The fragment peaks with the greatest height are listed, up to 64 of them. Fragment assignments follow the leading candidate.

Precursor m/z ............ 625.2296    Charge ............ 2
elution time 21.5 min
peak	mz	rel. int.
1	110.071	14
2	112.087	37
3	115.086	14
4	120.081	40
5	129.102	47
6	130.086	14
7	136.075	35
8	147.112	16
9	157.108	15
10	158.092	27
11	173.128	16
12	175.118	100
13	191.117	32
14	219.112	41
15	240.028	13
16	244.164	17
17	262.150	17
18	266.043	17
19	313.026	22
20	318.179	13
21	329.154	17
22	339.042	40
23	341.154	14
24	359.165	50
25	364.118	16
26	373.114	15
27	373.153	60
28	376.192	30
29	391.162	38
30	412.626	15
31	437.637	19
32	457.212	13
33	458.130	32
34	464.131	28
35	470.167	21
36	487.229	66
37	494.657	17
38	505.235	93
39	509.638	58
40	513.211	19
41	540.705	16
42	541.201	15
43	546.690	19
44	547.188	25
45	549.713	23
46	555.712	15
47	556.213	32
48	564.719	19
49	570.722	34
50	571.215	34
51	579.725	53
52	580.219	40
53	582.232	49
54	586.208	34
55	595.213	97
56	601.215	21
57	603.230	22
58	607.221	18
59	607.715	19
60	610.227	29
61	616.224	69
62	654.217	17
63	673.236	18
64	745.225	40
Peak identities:
112.087 → immonium R-NH3
120.081 → immonium F
157.108 → y1-H2O
158.092 → y1-NH3
175.118 → y1
191.117 → a2
219.112 → b2
262.150 → y2
318.179 → b3
359.165 → y3-NH3
376.192 → y3
458.130 → y7-NH3²⁺
505.235 → y4
616.224 → precursor-H2O²⁺
745.225 → b6
Peptide matches:
#1 AFVNC[Carbamidomethyl]DENSR and a calcium ion in place of two protons (+37.947 Da), position not fixed by the fragments (prob. 90%)
From protein: Polymeric immunoglobulin receptor (PIGR, P01833)
Taxon: Homo sapiens

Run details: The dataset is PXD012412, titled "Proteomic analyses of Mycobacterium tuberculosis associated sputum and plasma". Species in the dataset: Mycobacterium tuberculosis and Homo sapiens. The sample: extract: FASP tryptic digest. Digestion of the proteins employed trypsin. Instrument used: Q Exactive. Fragmentation used: HCD.